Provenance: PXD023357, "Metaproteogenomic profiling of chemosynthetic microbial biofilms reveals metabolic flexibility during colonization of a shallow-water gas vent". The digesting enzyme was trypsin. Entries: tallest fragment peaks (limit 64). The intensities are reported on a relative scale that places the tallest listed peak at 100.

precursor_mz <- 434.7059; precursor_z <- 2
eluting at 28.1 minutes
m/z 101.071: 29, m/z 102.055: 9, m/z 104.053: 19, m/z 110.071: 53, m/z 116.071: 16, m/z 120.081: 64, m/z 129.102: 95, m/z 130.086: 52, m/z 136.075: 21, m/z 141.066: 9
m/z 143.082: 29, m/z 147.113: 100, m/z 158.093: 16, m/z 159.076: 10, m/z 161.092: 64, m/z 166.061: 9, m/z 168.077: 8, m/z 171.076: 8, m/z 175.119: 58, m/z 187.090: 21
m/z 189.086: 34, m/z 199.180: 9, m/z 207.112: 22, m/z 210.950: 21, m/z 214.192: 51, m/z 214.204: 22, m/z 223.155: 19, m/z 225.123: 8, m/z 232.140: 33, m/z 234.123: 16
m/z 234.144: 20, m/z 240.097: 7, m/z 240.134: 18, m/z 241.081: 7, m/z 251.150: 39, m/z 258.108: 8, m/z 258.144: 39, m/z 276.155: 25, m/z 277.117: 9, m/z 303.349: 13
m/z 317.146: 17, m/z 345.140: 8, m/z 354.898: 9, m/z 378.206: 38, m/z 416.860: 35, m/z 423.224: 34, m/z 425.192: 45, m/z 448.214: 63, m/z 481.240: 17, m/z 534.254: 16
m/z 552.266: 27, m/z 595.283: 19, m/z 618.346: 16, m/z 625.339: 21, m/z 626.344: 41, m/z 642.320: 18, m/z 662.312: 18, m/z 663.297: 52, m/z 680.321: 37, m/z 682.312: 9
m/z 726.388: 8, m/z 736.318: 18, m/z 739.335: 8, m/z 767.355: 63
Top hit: TSQEFQ[+0.9840]K
Chance of being right: 99%
Competing matches: n/a
Mods: deamidation on Q6
Chemical formula: C37H57N9O15
Explained intensity: 45%
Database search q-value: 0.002
Neutral mass: 867.397 Da
Assignments: 101.071 Imm-Q, 102.055 Imm-E, 120.081 Imm-F, 129.102 y1-H2O+, 130.086 y1-NH3+, 147.113 y1+, 161.092 a2+, 171.076 b2-H2O+, 189.086 b2+, 258.144 y2-H2O+, 276.155 y2+, 317.146 b3+, 345.140 internal SQE, 423.224 y3+, 534.254 y4-H2O+, 552.266 y4+, 662.312 y5-H2O+, 663.297 y5-NH3+, 680.321 y5+, 767.355 y6+